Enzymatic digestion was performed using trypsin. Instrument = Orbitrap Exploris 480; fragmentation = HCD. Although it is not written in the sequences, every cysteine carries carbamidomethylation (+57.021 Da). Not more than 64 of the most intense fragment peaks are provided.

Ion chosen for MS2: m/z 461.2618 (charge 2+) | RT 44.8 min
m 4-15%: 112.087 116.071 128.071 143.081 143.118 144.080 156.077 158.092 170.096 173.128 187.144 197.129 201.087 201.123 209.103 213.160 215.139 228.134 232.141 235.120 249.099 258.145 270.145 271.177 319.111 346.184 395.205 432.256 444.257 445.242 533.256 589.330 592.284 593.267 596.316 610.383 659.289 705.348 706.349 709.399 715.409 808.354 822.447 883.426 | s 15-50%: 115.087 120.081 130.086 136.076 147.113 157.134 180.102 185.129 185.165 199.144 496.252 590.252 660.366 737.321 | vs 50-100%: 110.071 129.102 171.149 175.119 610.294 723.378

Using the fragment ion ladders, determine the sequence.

The neutral mass calculated from the precursor m/z 461.2618 and charge 2+ is 920.509 Da.

y series, reading in from the C-terminus, initial value water plus a proton (19.018):
y1 175.119: +156.101 = R
y2 232.141: +57.022 = G
y3 395.205: +163.064 = Y
y4 496.252: +101.047 = T
y5 610.294: +114.042 = N
y6 723.378: +113.084 = L/I
y7 822.447: +99.069 = V
End of the y ladder to MH+: 99.07 = V

The peptide assignment is VVINTYGR, for which the calculated mass is 920.508 Da. These steps cannot tell L from I.

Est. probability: 0.99
Peak labels:
723.378: y6
171.149: a2
610.294: y5
175.119: y1
199.144: b2
136.076: imm. Y
496.252: y4
822.447: y7
706.349: y6-NH3
593.267: y5-NH3
158.092: y1-NH3
395.205: y3
112.087: imm. R-NH3
232.141: y2
592.284: y5-H2O